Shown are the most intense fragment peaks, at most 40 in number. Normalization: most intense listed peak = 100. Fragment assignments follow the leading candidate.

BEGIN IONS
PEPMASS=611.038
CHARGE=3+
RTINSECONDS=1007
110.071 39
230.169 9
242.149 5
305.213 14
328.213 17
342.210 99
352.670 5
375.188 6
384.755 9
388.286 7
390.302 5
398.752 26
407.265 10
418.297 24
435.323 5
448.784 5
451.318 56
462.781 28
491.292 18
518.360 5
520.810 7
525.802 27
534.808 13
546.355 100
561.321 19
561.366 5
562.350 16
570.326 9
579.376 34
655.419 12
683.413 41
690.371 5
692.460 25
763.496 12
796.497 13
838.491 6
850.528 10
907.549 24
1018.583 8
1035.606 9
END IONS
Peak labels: 451.318: y(1), 579.376: y(2), 692.460: y(3), 763.496: y(4), 850.528: y(5), 907.549: y(6), 1035.606: y(7), 418.297: b(1), 546.355: b(2), 683.413: b(3), 342.210: b(3)^2+, 796.497: b(4), 398.752: b(4)^2+, 462.781: b(5)^2+, 491.292: b(6)^2+, 534.808: b(7)^2+, 570.326: b(8)^2+, 561.366: y(2)-H2O, 562.350: y(2)-NH3, 1018.583: y(7)-NH3, 525.802: b(7)-H2O^2+, 561.321: b(8)-H2O^2+, 390.302: a(1), 518.360: a(2), 655.419: a(3), 242.149: internal LQ, 110.071: imm. H, 305.213: tag ion
Likeliest peptide: [TMTpro]-LQHLQGSALQK[TMTpro]
Posterior probability: 99%
Modifications: a TMTpro tag on the N-terminus and a TMTpro tag on K11; Elemental formula: C69[13C]14H141N19[15N]4O22; Bonds covered: 10 of 10; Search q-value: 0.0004; From protein: Coiled-coil domain-containing protein 22 (CCDC22, O60826); Residues: 152-162; Species: Homo sapiens; Observed mass: 1830.092 Da

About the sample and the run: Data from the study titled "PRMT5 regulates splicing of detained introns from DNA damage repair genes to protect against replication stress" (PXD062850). The sample comes from Homo sapiens. Conditions of this sample: material: Merkel cell carcinoma cells. The proteins were cleaved with trypsin. Instrument: Orbitrap Eclipse, HCD.